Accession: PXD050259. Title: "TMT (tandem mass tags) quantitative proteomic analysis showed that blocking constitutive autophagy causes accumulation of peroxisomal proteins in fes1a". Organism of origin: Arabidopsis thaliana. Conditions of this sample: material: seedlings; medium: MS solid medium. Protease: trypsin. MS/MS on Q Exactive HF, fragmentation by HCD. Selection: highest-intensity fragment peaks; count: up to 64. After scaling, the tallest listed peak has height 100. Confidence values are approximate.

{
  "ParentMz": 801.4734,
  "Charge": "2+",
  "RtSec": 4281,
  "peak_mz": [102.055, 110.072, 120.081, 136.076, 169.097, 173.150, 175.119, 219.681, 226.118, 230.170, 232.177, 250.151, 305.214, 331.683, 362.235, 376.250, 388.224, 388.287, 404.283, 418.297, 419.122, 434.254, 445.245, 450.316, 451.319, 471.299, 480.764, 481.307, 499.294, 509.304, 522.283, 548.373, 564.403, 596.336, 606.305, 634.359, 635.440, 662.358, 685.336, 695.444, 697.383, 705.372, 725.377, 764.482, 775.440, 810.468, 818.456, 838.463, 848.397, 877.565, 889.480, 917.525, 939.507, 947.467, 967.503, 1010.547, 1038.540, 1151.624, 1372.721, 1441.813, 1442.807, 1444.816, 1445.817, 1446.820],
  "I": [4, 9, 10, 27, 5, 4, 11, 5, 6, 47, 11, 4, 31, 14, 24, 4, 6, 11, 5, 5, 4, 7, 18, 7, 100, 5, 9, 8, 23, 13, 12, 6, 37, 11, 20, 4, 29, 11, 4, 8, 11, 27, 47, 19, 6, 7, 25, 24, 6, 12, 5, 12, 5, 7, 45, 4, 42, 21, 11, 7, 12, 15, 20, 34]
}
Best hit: (tmtpro)-GFSEIEAIK(tmtpro)
How sure: 0.99
Mods: a TMTpro tag on the N-terminus and a TMTpro tag on K9 | Bonds covered: 8 of 8 | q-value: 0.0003 | Measured neutral mass: 1600.932 Da
Interpreted peaks: imm. E at 102.055 | imm. F at 120.081 | cleaved tag at 305.214 | b1 at 362.235 | y1 at 451.319 | a2 at 481.307 | b2 at 509.304 | y2 at 564.403 | b3 at 596.336 | y3 at 635.440 | a4 at 697.383 | b4 at 725.377 | y4 at 764.482 | a5 at 810.468 | b5 at 838.463 | y5 at 877.565 | a6 at 939.507 | b6 at 967.503 | a7 at 1010.547 | b7 at 1038.540 | b8 at 1151.624